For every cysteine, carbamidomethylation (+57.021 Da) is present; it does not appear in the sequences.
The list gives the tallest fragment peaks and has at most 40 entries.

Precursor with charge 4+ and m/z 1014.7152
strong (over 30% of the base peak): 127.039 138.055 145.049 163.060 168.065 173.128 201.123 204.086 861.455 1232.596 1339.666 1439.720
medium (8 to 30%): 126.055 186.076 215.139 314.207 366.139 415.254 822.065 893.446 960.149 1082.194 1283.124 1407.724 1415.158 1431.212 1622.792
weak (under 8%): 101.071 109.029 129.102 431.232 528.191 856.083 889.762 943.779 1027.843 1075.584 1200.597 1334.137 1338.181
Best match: TVLTPATNHM(+15.99)GN(+1378.48)VTFTIPANREFK selected as M+2
Assignment confidence: 0.90
Chemical formula: C170H273N35O76S
Calculated monoisotopic mass: 4052.8294 Da
Species: Homo sapiens
Precursor neutral mass: 4054.832 Da (M+2 peak)
Residues whose order the peaks leave open: T1-V2, P5-F15, T16-I17, P18-K24
Identified fragments:
m/z 204.086: ox HexNAc
m/z 173.128: a2
m/z 138.055: ox HexNAc fragment
m/z 201.123: b2
m/z 1439.720: Y1^2+
m/z 861.455: y7
m/z 168.065: ox HexNAc-2H2O
m/z 366.139: ox HexHexNAc
m/z 186.076: ox HexNAc-H2O
m/z 314.207: b3
m/z 415.254: b4
m/z 960.149: Y1^3+
m/z 215.139: int. LT
m/z 528.191: ox Hex2HexNAc
m/z 1027.843: Y2^3+
m/z 431.232: y7^2+
m/z 129.102: y1-18
m/z 1338.181: Y0^2+
m/z 1075.584: y9

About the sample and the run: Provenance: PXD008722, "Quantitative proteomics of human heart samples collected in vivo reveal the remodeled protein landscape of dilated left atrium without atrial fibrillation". The sample was taken from Homo sapiens. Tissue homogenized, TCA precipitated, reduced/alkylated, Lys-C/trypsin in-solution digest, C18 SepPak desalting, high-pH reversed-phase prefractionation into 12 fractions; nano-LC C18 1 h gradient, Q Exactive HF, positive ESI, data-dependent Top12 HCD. The sample: material: right atrium biopsy; clinical group: mitral valve regurgitation; fraction: 3. The proteins were cleaved with trypsin. Frag. method: HCD.